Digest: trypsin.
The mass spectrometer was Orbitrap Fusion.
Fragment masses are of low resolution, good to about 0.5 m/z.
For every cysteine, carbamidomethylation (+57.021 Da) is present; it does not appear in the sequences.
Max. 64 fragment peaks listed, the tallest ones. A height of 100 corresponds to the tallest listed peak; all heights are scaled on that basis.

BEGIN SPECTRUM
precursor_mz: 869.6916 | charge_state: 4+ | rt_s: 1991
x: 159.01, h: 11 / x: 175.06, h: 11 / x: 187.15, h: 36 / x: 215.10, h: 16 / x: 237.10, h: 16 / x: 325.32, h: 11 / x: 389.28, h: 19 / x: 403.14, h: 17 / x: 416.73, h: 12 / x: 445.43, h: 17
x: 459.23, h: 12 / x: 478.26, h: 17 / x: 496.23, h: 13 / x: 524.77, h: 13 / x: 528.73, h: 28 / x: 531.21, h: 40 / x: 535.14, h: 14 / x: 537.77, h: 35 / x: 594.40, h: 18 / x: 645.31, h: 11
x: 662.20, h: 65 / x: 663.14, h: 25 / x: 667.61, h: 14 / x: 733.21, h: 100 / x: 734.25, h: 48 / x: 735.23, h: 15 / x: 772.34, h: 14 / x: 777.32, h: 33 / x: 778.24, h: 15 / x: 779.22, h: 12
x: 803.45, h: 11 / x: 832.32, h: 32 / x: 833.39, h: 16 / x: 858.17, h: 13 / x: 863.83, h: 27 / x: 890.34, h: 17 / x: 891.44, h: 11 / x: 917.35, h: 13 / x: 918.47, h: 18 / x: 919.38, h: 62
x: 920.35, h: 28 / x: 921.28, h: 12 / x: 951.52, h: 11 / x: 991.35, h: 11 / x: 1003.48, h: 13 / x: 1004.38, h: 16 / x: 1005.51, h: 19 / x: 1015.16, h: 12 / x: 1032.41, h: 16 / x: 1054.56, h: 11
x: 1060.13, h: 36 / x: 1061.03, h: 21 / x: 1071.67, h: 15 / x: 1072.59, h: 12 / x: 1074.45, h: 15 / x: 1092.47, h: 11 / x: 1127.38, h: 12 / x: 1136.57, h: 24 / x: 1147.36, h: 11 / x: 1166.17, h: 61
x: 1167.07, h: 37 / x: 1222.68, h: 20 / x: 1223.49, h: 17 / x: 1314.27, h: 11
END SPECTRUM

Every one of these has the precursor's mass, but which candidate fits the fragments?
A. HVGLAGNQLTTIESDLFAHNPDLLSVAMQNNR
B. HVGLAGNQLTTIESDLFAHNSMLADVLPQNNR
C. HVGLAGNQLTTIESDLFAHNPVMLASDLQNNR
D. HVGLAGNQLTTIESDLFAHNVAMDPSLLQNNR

Answer: A, HVGLAGNQLTTIESDLFAHNPDLLSVAMQNNR.

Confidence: 99%
Fragment assignments: y1 at 175.06, b2 at 237.10, b7^2 at 325.32, b8^2 at 389.28, y3 at 403.14, y7^2 at 416.73, b5 at 478.26, b10^2 at 496.23, y4 at 531.21, b6 at 535.14, y5 at 662.20, y5+i at 663.14, y6 at 733.21, y6+i at 734.25, b8 at 777.32, b8+i at 778.24, y7 at 832.32, y7+i at 833.39, y8 at 919.38, y8+i at 920.35, b10 at 991.35, b19^2 at 1003.48, y9 at 1032.41, b20^2 at 1060.13, y19^2 at 1071.67, b11-H2O at 1074.45, b11 at 1092.47, b22^2 at 1166.17, b23^2 at 1222.68